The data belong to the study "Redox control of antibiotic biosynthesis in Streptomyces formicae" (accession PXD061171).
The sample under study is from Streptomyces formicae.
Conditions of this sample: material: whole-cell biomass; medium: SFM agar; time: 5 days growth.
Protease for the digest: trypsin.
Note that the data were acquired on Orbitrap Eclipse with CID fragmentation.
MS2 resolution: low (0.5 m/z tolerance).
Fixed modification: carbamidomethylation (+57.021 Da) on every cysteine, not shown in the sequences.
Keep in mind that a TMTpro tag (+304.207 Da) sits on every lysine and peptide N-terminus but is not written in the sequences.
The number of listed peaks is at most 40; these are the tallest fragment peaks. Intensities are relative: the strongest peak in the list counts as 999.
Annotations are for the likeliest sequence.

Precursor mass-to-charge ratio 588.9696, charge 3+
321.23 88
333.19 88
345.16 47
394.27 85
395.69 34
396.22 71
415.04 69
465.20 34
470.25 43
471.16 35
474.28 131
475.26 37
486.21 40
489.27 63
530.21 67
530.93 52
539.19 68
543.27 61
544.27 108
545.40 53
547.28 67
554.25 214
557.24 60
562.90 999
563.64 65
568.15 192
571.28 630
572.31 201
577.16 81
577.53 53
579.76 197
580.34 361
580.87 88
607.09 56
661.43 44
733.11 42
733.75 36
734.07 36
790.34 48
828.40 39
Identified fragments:
345.16,y3 +AVR
474.28,y4 +E
661.43,b4
790.34,b5 +E
571.28,y5-H2O
579.76,b9-H2O^2
544.27,b3-H2O or y10-NH3^2
475.26,y4 13C
572.31,y5-H2O 13C
Possible peptides:
1) AGEVEEGTVDEAVR	0.90
Elemental formula: C67[13C]7H122N18[15N]2O29
Calculated monoisotopic mass: 1763.8862 Da
Error: +0.4 ppm
Source protein: Beta-glucosidase (KY5_2472c, A0A291Q6S7)
Protein's organism: Streptomyces formicae
Measured neutral mass: 1763.887 Da